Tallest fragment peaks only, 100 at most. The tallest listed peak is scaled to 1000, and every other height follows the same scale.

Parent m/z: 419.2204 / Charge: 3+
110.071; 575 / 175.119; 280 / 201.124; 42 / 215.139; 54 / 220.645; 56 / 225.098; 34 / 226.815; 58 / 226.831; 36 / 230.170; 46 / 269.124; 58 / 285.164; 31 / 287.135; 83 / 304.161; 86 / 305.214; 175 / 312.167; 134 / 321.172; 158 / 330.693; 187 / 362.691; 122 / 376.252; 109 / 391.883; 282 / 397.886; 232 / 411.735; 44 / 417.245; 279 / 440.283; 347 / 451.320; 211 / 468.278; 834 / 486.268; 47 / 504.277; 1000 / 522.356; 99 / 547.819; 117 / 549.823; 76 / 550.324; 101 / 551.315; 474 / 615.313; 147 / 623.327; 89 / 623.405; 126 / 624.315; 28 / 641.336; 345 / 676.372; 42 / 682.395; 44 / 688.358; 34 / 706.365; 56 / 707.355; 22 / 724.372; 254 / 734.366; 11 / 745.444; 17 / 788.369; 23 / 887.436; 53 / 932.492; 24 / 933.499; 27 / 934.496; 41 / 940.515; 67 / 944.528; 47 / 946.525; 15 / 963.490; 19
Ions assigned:
| m/z | ion |
|---|---|
| 175.119 | y1 +R |
| 304.161 | y2 +E |
| 417.245 | y3 +L |
| 504.277 | y4 +S |
| 641.336 | y5 +H |
| 321.172 | y5²⁺ |
| 788.369 | y6 +M(ox) |
| 468.278 | b1 +(tmtpro)-Y |
| 615.313 | b2 +M(ox) |
| 287.135 | y2-NH3 |
| 486.268 | y4-H2O |
| 623.327 | y5-H2O |
| 624.315 | y5-NH3 |
| 312.167 | y5-H2O²⁺ |
| 551.315 | b2-CH4SO |
| 734.366 | b3-H2O |
| 440.283 | a1 |
| 724.372 | a3 |
| 397.886 | parent-CH4SO³⁺ |
| 201.124 | internal SL |
| 225.098 | internal HS |
| 110.071 | immonium H |
| 305.214 | whole tag |
What it could be:
- (tmtpro)-YM(ox)HSLER (confidence 0.99)
Modifications: a TMTpro tag on the N-terminus and oxidation on M2 | Chemical formula: C48[13C]7H87N13[15N]2O16S | Error: +3.4 ppm | Share of listed intensity explained: 71% | Bonds covered: 6 of 6

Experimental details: Digestion protease: trypsin. Mass spectrometer used: Orbitrap Fusion Lumos.